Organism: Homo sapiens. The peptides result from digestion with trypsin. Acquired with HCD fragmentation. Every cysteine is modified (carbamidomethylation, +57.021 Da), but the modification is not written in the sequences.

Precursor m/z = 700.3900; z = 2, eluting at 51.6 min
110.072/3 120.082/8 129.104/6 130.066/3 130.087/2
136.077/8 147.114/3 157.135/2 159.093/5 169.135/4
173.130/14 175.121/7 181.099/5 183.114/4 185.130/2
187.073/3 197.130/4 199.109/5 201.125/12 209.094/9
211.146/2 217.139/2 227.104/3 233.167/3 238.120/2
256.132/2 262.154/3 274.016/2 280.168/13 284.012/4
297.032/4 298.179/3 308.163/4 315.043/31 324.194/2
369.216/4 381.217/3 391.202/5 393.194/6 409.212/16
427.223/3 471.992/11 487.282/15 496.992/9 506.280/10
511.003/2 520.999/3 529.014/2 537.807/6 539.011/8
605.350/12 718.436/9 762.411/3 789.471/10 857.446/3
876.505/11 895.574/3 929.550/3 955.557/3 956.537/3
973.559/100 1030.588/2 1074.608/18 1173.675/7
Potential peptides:
#1 EPVTPSALVLMSR	99%
Modifications: none | Calculated monoisotopic mass: 1398.7541 Da | Error: +8.1 ppm | Backbone bonds with an ion: 11 of 12 | Protein: Aurora kinase B (AURKB, Q96GD4) | Species: Homo sapiens
Labelled peaks:
175.121  y1
262.154  y2
393.194  y3
506.280  y4
605.350  y5
718.436  y6
789.471  y7
876.505  y8
973.559  y9
487.282  y9 2+
1074.608  y10
537.807  y10 2+
1173.675  y11
227.104  b2
427.223  b4
955.557  y9-H2O
956.537  y9-NH3
209.094  b2-H2O
308.163  b3-H2O
409.212  b4-H2O
199.109  a2
298.179  a3
157.135  int. AL-CO
169.135  int. PV-CO
173.130  int. VT-CO
183.114  int. VT-H2O
185.130  int. AL
197.130  int. PV
201.125  int. VT
238.120  int. PSA-H2O
256.132  int. PSA
369.216  int. PSAL